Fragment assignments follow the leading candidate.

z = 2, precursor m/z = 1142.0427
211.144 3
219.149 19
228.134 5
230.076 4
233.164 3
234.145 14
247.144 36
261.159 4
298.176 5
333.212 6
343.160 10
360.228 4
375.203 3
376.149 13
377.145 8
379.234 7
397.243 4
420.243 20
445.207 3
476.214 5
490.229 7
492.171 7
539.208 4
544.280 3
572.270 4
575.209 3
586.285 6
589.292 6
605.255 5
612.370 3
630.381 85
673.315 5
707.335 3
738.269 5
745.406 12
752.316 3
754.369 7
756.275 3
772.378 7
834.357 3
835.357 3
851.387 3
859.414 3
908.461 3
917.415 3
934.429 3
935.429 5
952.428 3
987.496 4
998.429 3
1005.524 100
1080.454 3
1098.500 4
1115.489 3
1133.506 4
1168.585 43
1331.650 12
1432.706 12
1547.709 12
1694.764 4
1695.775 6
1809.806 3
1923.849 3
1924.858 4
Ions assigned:
y2+ +SK 234.145
y3+ +V 333.212
y4+ +S 420.243
y6+ +PI 630.381
y7+ +D 745.406
y8+ +Y 908.461
y9+ +P 1005.524
y10+ +Y 1168.585
y11+ +Y 1331.650
y12+ +T 1432.706
y13+ +D 1547.709
y14+ +F 1694.764
y15+ +D 1809.806
y16+ +N 1923.849
b2+ +VF 247.144
b3+ +I 360.228
b5+ +ND 589.292
b7+ +FD 851.387
b8+ +T 952.428
b9+ +Y 1115.489
y6-H2O+ 612.370
y9-H2O+ 987.496
b5-NH3+ 572.270
b7-NH3+ 834.357
b8-H2O+ 934.429
b8-NH3+ 935.429
a2+ 219.149
int. PI 211.144
int. IN 228.134
int. ND 230.076
int. FI-CO 233.164
int. FI 261.159
int. PIS 298.176
int. IND 343.160
int. FIN 375.203
int. PYD 376.149
int. NDF 377.145
int. PISV 397.243
int. FIND 490.229
int. NDFD 492.171
int. YPYD 539.208
int. PYDPI 586.285
int. PYDPIS 673.315
y14+ isotope 1695.775
y16+ isotope 1924.858
Proposed peptide: VFINDFDTYYPYDPISVSK, firm, 99%
Chemical formula: C109H151N21O33 | Error: -3.3 ppm | Cleavages seen: 15 of 18 | Organism: Bacillus atrophaeus | Neutral mass: 2282.071 Da

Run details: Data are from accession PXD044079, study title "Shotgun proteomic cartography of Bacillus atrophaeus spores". Sampled organism(s): Bacillus atrophaeus ATCC 9372. Experimental condition: strain: ATCC 9372; material: spores; extract: SDS-PAGE single band, trypsin digest. Peptides were generated by digestion with trypsin. Instrument for these spectra: Q Exactive HF.